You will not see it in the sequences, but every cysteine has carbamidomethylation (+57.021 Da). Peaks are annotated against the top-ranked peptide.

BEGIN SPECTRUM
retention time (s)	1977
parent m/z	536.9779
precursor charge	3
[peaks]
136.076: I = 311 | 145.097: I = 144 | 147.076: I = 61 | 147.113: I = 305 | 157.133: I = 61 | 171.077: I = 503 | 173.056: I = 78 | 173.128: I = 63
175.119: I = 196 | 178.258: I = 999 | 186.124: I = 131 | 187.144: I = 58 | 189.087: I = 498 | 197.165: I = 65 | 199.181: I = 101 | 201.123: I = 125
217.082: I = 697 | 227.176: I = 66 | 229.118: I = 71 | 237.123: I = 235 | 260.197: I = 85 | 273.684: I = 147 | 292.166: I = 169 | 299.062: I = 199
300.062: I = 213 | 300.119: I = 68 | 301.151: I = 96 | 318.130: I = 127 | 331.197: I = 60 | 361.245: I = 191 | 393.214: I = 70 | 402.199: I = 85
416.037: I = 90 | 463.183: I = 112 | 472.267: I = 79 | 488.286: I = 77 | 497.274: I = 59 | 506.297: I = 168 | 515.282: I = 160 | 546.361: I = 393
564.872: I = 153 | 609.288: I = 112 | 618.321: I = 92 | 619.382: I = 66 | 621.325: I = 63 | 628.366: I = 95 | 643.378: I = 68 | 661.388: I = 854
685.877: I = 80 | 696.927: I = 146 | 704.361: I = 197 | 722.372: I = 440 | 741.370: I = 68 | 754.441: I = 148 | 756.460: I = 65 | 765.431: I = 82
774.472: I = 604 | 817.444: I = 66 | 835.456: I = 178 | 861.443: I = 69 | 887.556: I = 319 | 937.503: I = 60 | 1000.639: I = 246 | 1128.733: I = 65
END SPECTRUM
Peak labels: 147.113 [y1 +K]; 260.197 [y2 +L]; 361.245 [y3 +T]; 546.361 [y5 +GK]; 273.684 [y5²⁺]; 661.388 [y6 +N[Deamidated]]; 331.197 [y6²⁺]; 774.472 [y7 +L]; 887.556 [y8 +I]; 1000.639 [y9 +L]; 1128.733 [y10 +K]; 564.872 [y10²⁺]; 696.927 [y12²⁺ +TY]; 754.441 [y13²⁺ +D]; 217.082 [b2 +TD]; 318.130 [b3 +T]; 609.288 [b5 +YK]; 722.372 [b6 +L]; 835.456 [b7 +I]; 643.378 [y6-H2O]; 756.460 [y7-H2O]; 300.119 [b3-H2O]; 463.183 [b4-H2O]; 704.361 [b6-H2O]; 817.444 [b7-H2O]; 189.087 [a2]; 173.056 [int. N[Deamidated]G]; 186.124 [int. GK]; 199.181 [int. LI-CO]; 201.123 [int. LN[Deamidated]-CO]; 227.176 [int. LI]; 229.118 [int. LN[Deamidated]]; 292.166 [int. YK]; 301.151 [int. N[Deamidated]GK]; 393.214 [int. TYK]; 402.199 [int. N[Deamidated]GKT]; 506.297 [int. TYKL]; 136.076 [immonium Y]
Candidates:
* TDTYKLILN[Deamidated]GKTLK - 0.99
Mods: deamidation on N9 | Chemical formula: C73H125N17O23 | Calculated mass: 1607.9134 Da | Mass error: -1.0 ppm | Matched intensity: 67% | Source protein: Immunoglobulin G-binding protein G (spg, P06654) | Protein positions: 226-239 | Organism: Streptococcus sp. | Precursor neutral mass: 1607.912 Da

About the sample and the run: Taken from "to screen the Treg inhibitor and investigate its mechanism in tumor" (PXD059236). The sample originates from Homo sapiens. The study repurposes the cardiac glycoside Lanatoside C (Lac) as an inhibitor of the FOXP3/RUNX1 complex in regulatory T cells. Lac causes proteasomal degradation of RUNX1. To find the E3 ligase responsible, HEK293T cells expressing tagged RUNX1 were treated with MG132 and Lac, and RUNX1 immunoprecipitates (with IgG control) were analysed by IP-MS in three biological replicates. The sample: strain: HEK293T expressing RUNX1-Clu-Myc; genotype: overexpression of RUNX1-Clu-Myc; treatment: MG132 then Lanatoside C; dose: MG132 5 µM; time: MG132 1 h, then Lanatoside C 6 h. Peptides were generated by digestion with trypsin. Fragmentation: HCD; instrument: Orbitrap Fusion Lumos.